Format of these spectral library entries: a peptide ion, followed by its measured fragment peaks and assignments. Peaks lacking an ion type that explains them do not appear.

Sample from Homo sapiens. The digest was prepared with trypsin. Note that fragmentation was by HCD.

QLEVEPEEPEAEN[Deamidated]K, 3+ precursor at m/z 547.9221
(102.055,76) = immonium E;(129.102,34) = y1-H2O;(130.086,17) = y1-NH3;(147.113,31) = y1
(199.108,39) = int. EP-CO;(201.123,28) = int. EV-CO;(209.092,20) = int. EP-H2O;(225.122,15) = b2-NH3
(227.103,76) = int. EP;(229.118,37) = int. EV;(242.149,25) = b2;(262.139,39) = y2
(298.140,17) = int. PEA;(338.132,22) = int. EPE-H2O;(344.661,80) = y6++;(353.181,14) = b3-H2O
(354.164,18) = b3-NH3;(356.145,35) = int. EPE;(371.192,23) = b3;(427.182,16) = int. EPEA
(452.252,17) = b4-H2O;(453.235,14) = b4-NH3;(462.220,40) = y4;(470.263,16) = b4
(542.209,17) = int. PEAEN[Deamidated];(581.290,26) = b5-H2O;(591.262,19) = y5;(599.303,33) = b5
(688.314,100) = y6;(817.354,14) = y7
Chance of being right: 99%